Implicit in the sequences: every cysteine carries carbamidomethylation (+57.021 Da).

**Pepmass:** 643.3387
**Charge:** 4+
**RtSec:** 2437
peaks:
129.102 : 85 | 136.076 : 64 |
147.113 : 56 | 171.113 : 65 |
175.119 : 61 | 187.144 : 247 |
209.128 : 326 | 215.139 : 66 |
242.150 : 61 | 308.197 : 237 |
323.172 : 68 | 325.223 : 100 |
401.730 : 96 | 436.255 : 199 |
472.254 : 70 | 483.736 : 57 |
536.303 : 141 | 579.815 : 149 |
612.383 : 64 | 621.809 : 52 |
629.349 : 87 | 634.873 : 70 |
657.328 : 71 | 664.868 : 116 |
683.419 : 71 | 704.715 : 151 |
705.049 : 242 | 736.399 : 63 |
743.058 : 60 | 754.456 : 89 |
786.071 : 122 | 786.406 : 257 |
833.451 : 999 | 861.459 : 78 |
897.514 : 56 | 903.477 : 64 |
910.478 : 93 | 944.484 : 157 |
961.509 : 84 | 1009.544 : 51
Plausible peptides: {"TLEDHRVDYLAVAVADEGATLRR": "90%"}
Mods: none
Molecular formula: C110H180N34O37
Calculated monoisotopic mass: 2569.3249 Da
Bond coverage: 9 of 22
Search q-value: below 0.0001
Fragment matches: 786.406 -> y21+++ iso1, 187.144 -> a2, 705.049 -> y19+++ iso1, 704.715 -> y19+++, 579.815 -> y11++, 786.071 -> y21+++, 664.868 -> y13++, 401.730 -> y7++, 629.349 -> y12++, 657.328 -> b11++, 215.139 -> b2, 136.076 -> imm Y, 175.119 -> y1, 242.150 -> internal AVA, 743.058 -> y20+++, 483.736 -> b8++, 621.809 -> b10++

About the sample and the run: The origin of the sample is Prevotella intermedia ATCC 25611 = DSM 20706. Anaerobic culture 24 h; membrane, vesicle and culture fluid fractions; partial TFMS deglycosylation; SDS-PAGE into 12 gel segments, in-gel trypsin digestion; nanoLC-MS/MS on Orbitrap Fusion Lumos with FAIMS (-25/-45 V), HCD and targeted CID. Recorded for this sample: strain: ATCC 25611; medium: brain-heart infusion and tryptic soy broth with hemin, vitamin K and cysteine; time: 24 h growth. Peptides were generated by digestion with trypsin. The data come from Orbitrap Fusion Lumos.